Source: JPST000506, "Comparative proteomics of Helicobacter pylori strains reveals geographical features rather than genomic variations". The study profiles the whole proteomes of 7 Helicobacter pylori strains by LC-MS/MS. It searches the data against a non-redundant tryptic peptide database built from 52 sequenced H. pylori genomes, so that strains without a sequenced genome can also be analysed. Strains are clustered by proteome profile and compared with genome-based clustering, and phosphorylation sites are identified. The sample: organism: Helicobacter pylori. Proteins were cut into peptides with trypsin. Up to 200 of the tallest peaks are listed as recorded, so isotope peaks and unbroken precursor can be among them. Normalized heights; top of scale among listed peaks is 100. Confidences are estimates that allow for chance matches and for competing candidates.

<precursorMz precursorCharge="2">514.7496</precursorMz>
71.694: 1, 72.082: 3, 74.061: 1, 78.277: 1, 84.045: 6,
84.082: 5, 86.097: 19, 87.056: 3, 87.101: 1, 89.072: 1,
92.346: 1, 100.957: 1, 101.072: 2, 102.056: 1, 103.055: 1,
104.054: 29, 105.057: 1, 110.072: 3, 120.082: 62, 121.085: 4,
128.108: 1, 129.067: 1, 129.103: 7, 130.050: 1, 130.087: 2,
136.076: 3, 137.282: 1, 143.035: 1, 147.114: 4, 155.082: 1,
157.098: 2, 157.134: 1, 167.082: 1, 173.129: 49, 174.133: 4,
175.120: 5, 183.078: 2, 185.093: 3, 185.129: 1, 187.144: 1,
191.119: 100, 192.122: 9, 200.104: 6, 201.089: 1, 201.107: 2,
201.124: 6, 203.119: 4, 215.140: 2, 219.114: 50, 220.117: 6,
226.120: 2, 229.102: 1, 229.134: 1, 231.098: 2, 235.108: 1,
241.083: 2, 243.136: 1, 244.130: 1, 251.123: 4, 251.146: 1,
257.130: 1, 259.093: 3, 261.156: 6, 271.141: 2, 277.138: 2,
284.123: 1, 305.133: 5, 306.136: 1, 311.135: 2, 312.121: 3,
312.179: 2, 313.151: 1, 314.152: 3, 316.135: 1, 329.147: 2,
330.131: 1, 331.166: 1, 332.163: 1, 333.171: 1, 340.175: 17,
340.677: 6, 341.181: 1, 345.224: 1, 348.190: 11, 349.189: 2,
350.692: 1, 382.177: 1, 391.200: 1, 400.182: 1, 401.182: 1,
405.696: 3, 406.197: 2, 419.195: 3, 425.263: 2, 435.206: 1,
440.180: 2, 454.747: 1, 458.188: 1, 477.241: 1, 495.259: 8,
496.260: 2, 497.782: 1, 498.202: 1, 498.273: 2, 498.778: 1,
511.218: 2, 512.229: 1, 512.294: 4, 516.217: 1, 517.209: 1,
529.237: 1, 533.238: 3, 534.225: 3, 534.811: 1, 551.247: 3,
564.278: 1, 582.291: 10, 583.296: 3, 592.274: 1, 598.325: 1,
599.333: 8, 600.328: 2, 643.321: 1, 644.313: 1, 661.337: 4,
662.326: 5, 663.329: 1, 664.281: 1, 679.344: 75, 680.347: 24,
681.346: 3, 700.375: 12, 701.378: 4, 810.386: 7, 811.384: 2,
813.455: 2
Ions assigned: 147.114 y1, 261.156 y2, 348.190 y3, 495.259 y4, 582.291 y5, 679.344 y6, 340.175 y6(2+), 810.386 y7, 405.696 y7(2+), 219.114 b2, 129.103 y1-18, 130.087 y1-17, 244.130 y2-17, 331.166 y3-17, 564.278 y5-18, 661.337 y6-18, 191.119 a2, 157.098 internal PS-28, 167.082 internal PS-18, 185.093 internal PS, 201.107 internal MP-28, 229.102 internal MP, 235.108 internal SF, 314.152 internal PSF-18, 316.135 internal MPS, 332.163 internal PSF, 419.195 internal PSFS, 533.238 internal PSFSN, 84.082 immonium K-17, 87.056 immonium N, 104.054 immonium M, 120.082 immonium F, 105.057 immonium M+i, 121.085 immonium F+i, 192.122 a2+i, 220.117 b2+i, 340.677 y6(2+)+i, 341.181 y6(2+)+2i, 406.197 y7(2+)+i, 496.260 y4+i, 583.296 y5+i, 680.347 y6+i, 681.346 y6+2i, 811.384 y7+i
Candidate: AFMPSFSNK, 99%
Modified residues: none | Chemical formula: C47H69N11O13S | Mass error: +4.8 ppm | Matched intensity: 68% | Bond coverage: 7 of 8 | Neutral mass: 1027.485 Da | Residues whose order the peaks leave open: A1-F2